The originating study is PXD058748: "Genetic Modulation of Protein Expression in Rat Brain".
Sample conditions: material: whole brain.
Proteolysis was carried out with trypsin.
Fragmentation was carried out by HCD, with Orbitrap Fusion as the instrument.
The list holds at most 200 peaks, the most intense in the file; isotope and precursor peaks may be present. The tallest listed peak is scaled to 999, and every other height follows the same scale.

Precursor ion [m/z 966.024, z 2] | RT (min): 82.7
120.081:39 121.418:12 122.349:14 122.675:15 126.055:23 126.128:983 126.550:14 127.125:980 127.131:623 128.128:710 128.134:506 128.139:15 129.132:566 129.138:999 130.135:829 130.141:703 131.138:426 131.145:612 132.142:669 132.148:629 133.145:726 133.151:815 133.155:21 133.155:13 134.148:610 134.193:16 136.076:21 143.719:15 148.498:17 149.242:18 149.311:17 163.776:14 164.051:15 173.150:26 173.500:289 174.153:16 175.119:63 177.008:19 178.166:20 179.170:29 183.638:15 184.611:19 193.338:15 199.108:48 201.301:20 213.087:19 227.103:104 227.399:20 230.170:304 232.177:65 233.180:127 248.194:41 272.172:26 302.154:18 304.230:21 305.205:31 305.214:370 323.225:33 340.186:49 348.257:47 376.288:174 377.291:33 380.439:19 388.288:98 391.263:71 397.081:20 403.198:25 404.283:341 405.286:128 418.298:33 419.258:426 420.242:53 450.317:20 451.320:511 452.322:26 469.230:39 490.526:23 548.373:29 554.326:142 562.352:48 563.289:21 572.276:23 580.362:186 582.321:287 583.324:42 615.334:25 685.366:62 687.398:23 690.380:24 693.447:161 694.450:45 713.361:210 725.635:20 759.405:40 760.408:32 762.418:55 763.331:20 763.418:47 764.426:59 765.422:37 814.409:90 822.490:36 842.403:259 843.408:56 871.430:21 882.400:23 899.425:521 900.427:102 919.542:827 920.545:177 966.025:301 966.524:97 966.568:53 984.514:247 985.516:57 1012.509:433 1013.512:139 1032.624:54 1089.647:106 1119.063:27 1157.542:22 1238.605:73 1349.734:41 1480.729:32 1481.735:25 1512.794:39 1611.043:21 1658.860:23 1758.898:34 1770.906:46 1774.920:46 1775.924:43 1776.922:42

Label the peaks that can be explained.
y1 +K[+304.2071] at 451.32, y2 +E at 580.36, y3 +L at 693.45, y4 +E at 822.49, y5 +P at 919.54, y6 +L at 1032.62, y7 +G at 1089.65, y9 +ME at 1349.73, y10 +Y at 1512.79, b1 +[+304.2071]-N at 419.26, b2 +Y at 582.32, b3 +M at 713.36, b4 +E at 842.40, b5 +G at 899.43, b6 +L at 1012.51, b8 +PE at 1238.61, b10 +LE at 1480.73, y2-18 at 562.35, b5-17 at 882.40, a1 at 391.26, a2 at 554.33, a3 at 685.37, a4 at 814.41, a5 at 871.43, a6 at 984.51, precursor^2 at 966.03, PE-28 internal at 199.11, PE internal at 227.10, LPE internal at 340.19, PELE internal at 469.23, Imm-Y at 136.08, cleaved tag at 305.21, reporter at 126.13, reporter at 127.13, reporter at 127.13, reporter at 128.13, reporter at 128.13, reporter at 128.14, reporter at 129.13, reporter at 129.14, reporter at 130.14, reporter at 130.14, reporter at 131.14, reporter at 131.15, reporter at 132.14, reporter at 132.15, reporter at 133.15, reporter at 133.15, reporter at 133.16, reporter at 133.16, reporter at 134.15, y1 13C at 452.32, b2 13C at 583.32, y3 13C at 694.45, b4 13C at 843.41, b5 13C at 900.43, y5 13C at 920.55, precursor^2 13C at 966.52, a6 13C at 985.52, b6 13C at 1013.51, b10 13C at 1481.74

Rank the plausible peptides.
[+304.2071]-NYMEGLPELEK[+304.2071]
Reliability: 99%

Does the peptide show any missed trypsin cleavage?
None were missed.

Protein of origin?
Mitogen-activated protein kinase 12 (Mapk12, Q63538), residues 260 to 270.

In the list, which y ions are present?
y1, y2, y3, y4, y5, y6, y7, y9 and y10.